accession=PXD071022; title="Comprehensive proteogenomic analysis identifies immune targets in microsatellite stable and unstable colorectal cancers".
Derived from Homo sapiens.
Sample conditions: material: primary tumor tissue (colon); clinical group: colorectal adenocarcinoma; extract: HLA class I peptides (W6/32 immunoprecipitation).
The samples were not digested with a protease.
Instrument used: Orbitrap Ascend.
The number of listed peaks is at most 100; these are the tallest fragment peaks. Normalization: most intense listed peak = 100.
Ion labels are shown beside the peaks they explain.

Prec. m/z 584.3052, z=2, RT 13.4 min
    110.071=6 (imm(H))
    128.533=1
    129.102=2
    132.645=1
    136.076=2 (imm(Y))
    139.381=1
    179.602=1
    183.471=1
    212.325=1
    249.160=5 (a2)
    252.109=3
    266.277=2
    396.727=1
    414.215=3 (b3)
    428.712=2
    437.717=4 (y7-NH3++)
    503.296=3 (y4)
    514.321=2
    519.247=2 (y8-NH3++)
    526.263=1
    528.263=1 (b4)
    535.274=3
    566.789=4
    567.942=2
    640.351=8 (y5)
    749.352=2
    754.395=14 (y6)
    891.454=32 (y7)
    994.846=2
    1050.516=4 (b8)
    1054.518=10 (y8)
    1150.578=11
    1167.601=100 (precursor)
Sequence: LYHNHQRTV, probability 0.99
Modified residues: none
Precursor mass error: +1.2 ppm
Explained intensity: 82%
Backbone bonds with an ion: 6 of 8
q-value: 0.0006
From protein: DNA repair protein RAD50 (RAD50, Q92878)
Measured neutral mass: 1166.596 Da
Residues whose order the peaks leave open: Q6-T8